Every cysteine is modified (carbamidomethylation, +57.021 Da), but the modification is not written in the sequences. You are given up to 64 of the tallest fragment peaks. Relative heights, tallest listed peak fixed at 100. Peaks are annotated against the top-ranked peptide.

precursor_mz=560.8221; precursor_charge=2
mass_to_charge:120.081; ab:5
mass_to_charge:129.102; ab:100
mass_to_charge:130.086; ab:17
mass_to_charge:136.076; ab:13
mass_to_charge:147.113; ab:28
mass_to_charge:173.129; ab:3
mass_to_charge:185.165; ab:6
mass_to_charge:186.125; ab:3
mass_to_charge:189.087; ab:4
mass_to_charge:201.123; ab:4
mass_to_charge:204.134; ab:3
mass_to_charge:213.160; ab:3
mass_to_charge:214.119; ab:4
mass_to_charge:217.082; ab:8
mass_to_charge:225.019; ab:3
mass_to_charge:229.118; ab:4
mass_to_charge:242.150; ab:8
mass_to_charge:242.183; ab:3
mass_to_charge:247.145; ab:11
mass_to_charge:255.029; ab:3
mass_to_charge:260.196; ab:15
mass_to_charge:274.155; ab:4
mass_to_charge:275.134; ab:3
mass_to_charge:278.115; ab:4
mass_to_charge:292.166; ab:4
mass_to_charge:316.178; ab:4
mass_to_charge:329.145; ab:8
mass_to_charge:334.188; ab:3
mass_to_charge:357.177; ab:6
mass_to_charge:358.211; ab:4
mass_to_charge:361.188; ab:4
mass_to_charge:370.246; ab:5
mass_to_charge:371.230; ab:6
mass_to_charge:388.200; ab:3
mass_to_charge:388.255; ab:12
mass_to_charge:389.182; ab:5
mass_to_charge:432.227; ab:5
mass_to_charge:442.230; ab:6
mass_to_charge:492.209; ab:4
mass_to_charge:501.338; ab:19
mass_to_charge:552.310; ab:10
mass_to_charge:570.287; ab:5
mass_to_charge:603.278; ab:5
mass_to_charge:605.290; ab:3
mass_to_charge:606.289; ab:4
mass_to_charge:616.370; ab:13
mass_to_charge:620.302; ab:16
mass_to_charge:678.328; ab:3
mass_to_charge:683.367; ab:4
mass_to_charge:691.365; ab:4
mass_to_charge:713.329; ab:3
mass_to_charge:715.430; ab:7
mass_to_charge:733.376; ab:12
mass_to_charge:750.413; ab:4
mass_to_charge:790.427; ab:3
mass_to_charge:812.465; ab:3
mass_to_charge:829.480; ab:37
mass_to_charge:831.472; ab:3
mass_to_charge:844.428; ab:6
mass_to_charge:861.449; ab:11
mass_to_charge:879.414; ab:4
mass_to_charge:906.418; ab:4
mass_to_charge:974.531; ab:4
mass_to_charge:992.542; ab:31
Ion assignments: 147.113 [y1], 260.196 [y2], 388.255 [y3], 501.338 [y4], 616.370 [y5], 715.430 [y6], 829.480 [y7], 992.542 [y8], 292.166 [b2], 620.302 [b5], 733.376 [b6], 861.449 [b7], 974.531 [b8], 129.102 [y1-H2O], 130.086 [y1-NH3], 370.246 [y3-H2O], 371.230 [y3-NH3], 812.465 [y7-NH3], 274.155 [b2-H2O], 275.134 [b2-NH3], 388.200 [b3-H2O], 389.182 [b3-NH3], 603.278 [b5-NH3], 844.428 [b7-NH3], 552.310 [p-NH3 2+], 186.125 [internal NV-CO], 201.123 [internal DI-CO], 214.119 [internal NV], 229.118 [internal DI], 242.150 [internal IQ], 278.115 [internal YN], 329.145 [internal NVD], 357.177 [internal DIQ], 442.230 [internal NVDI], 492.209 [internal YNVD], 136.076 [Y immonium]
Likeliest peptide: KYNVDIQIK [99%]
Modified residues: none; Elemental formula: C51H85N13O15; Calculated monoisotopic mass: 1119.6288 Da; Share of listed intensity explained: 79%; Backbone bonds with an ion: 8 of 8; Source protein: Inhibitor of g-type lysozyme (pliG, P76002); Protein positions: 125-133; Precursor neutral mass: 1119.630 Da

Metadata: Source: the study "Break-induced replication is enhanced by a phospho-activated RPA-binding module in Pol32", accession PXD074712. Species in the dataset: Escherichia coli and Saccharomyces cerevisiae. Sample conditions: material: recombinant Trx-Pol32 RBM (aa 248-264) fusion protein expressed in E. coli; treatment: in vitro kinase reaction with TAP-tagged Cdc7. The digestion used trypsin. Instrument used: Orbitrap Exploris 480. Fragmentation used: HCD.